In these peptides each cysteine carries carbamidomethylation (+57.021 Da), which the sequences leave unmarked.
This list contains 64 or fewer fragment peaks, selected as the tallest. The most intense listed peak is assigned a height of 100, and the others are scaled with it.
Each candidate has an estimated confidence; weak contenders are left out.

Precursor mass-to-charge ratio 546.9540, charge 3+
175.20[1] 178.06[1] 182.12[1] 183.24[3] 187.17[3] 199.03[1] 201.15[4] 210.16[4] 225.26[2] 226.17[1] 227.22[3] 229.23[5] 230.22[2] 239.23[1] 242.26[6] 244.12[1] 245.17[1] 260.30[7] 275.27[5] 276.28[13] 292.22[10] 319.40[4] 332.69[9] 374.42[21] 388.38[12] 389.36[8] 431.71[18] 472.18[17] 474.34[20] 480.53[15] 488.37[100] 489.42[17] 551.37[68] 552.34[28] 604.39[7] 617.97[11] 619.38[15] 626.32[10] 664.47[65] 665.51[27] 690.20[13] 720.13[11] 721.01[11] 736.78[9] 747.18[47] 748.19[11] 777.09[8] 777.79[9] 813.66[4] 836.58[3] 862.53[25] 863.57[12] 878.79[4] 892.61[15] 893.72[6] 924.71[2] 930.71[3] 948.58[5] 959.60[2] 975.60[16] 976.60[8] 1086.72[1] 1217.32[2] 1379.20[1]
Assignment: DRAEFQDLLYQIK - confident
Calculated mass: 1637.8413 Da; Backbone bonds with an ion: 9 of 12; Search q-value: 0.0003; Precursor neutral mass: 1637.840 Da; Order not shown by the fragments: D1-E4
Fragment annotation: 242.26 is y2-H2O, 260.30 is y2, 276.28 is y4²⁺, 332.69 is y5²⁺, 374.42 is b6²⁺, 388.38 is y3, 431.71 is b7²⁺, 472.18 is b4, 488.37 is b8²⁺, 551.37 is y4, 552.34 is y4 M+1, 619.38 is b5, 626.32 is b10²⁺, 664.47 is y5, 665.51 is y5 M+1, 690.20 is b11²⁺, 747.18 is b12²⁺, 862.53 is b7, 863.57 is b7 M+1, 892.61 is y7, 893.72 is y7 M+1, 975.60 is b8, 976.60 is b8 M+1

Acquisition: Digested with trypsin. Data acquired on LTQ Orbitrap Velos. Low-resolution MS/MS; allow 0.5 m/z on fragment masses.